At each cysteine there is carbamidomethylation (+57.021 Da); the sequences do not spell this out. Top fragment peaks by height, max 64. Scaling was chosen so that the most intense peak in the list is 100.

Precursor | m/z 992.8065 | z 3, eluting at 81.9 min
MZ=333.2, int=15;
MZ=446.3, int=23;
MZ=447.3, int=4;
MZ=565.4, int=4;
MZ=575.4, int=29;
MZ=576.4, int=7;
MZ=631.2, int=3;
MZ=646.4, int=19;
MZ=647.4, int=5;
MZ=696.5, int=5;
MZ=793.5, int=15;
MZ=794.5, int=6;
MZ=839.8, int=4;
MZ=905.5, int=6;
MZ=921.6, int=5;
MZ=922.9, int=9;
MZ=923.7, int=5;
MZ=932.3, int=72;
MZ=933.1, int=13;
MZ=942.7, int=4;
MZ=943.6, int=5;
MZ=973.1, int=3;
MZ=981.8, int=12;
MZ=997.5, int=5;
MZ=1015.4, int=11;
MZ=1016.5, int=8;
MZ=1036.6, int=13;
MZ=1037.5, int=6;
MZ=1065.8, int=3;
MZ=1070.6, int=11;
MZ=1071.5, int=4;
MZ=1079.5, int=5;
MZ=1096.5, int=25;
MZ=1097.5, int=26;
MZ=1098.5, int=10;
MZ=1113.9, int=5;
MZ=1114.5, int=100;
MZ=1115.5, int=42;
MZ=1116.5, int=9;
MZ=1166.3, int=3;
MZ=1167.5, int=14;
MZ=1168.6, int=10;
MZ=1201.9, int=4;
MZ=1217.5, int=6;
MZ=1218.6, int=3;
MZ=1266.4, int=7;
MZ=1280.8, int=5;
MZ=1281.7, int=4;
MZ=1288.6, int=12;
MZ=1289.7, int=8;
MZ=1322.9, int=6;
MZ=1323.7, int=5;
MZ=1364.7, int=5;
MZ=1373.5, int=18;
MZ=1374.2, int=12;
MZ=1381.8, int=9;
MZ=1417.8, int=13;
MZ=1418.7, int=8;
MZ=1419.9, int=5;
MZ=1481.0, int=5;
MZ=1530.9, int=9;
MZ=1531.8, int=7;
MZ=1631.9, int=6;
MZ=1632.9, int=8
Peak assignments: 1114.5 b10, 932.3 y17 2+, 1115.5 b10 isotope, 575.4 y5, 1097.5 b10-NH3, 1096.5 b10-H2O, 446.3 y4, 646.4 y6, 1373.5 b25 2+ or y25 2+, 793.5 y7, 333.2 y3, 1167.5 y10, 1036.6 y9, 981.8 y18 2+, 1015.4 b9, 1168.6 y10 isotope, 1098.5 b10-NH3 isotope, 1381.8 b13, 1016.5 b9 isotope, 576.4 y5 isotope, 1037.5 y9 isotope, 905.5 b17 2+, 794.5 y7 isotope, 921.6 y8, 647.4 y6 isotope, 997.5 b9-H2O, 447.3 y4 isotope, 1166.3 b21 2+
Suggested sequence: ETAN[Deamidated]SYYNAVPGIVSEIMDQFAELTGR (50%) or ETANSYYN[Deamidated]AVPGIVSEIMDQFAELTGR (45%)

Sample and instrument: Organism of origin: Cutibacterium granulosum DSM 20700. Peptides were produced with trypsin as the protease. Fragmentation by CID; spectra measured on Orbitrap Fusion Lumos. Fragment tolerance: 0.5 m/z.